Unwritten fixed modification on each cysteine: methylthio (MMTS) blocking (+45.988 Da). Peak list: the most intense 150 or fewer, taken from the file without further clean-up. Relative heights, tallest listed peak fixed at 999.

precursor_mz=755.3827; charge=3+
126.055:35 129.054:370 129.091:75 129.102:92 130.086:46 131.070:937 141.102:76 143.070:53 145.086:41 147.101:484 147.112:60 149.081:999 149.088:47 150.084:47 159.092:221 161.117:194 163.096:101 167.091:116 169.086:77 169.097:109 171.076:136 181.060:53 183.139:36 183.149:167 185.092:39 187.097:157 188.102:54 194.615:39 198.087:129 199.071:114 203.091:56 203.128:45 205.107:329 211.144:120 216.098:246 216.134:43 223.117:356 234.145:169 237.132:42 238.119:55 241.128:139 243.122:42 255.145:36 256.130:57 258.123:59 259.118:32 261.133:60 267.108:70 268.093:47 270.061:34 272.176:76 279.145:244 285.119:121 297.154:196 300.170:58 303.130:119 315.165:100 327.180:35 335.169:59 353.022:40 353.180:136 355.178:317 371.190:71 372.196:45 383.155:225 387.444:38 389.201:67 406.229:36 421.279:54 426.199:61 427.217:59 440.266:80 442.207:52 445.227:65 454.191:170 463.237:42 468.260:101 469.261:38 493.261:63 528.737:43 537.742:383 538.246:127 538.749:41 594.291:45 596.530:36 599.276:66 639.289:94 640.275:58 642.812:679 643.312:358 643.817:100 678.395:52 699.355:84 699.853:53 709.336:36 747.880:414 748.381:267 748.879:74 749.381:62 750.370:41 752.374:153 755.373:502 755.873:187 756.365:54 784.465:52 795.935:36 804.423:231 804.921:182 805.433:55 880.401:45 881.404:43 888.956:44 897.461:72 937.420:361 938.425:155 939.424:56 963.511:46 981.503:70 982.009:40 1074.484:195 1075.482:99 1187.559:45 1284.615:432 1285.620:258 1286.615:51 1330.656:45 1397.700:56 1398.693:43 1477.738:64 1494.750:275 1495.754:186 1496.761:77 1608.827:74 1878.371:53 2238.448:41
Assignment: QSSPAWLPLPLHGGNSESTASK
Est. probability: 99%
Modifications: none; Formula: C99H154N28O33; Precursor error: +1.3 ppm; Explained intensity: 55%; Bond coverage: 16 of 21; Precursor neutral mass: 2263.126 Da; Order not fixed by the main ion series: Q1-S2, P4-A5, G14-N15, S16-E17, T19-A20
Fragment ions:
y1-H2O 129.102
y1-NH3 130.086
PA-CO internal 141.102
y1 147.112
imm W 159.092
PA internal 169.097
LP-CO internal 183.149
SP internal 185.092
a2 188.102
y4-H2O++ 194.615
b2-H2O 198.087
b2-NH3 199.071
LP internal 211.144
b2 216.098
y2-H2O 216.134
y2 234.145
SPA-H2O internal 238.119
SPA internal 256.130
AW internal 258.123
WL-CO internal 272.176
b3-H2O 285.119
WL internal 300.170
b3 303.130
PAW internal 355.178
b4-NH3 383.155
y4-NH3 389.201
y4 406.229
LPLP internal 421.279
SPAW internal 442.207
b5-NH3 454.191
PAWL internal 468.260
PAWL internal iso1 469.261
y5 493.261
y11-H2O++ 528.737
y11++ 537.742
y11++ iso1 538.246
y11++ iso2 538.749
y12++ 594.291
b6-H2O 639.289
b6-NH3 640.275
y13++ 642.812
y13++ iso1 643.312
y13++ iso2 643.817
PAWLPL internal 678.395
y14++ 699.355
y14++ iso1 699.853
y7 709.336
y15++ 747.880
y15++ iso1 748.381
y15++ iso2 748.879
y15++ iso3 749.381
b7-H2O 752.374
y16++ 804.423
y16++ iso1 804.921
y9 880.401
y9 iso1 881.404
y17-NH3++ 888.956
y17++ 897.461
y10 937.420
y10 iso1 938.425
y10 iso2 939.424
y19++ 981.503
y19++ iso1 982.009
y11 1074.484
y11 iso1 1075.482
y12 1187.559
y13 1284.615
y13 iso1 1285.620
y13 iso2 1286.615
y14 1397.700
y14 iso1 1398.693
y15-NH3 1477.738
y15 1494.750
y15 iso1 1495.754
y15 iso2 1496.761

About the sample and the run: Origin (species): Marchantia polymorpha. Protein cleavage by trypsin. Data were collected with HCD fragmentation on Orbitrap Exploris 480.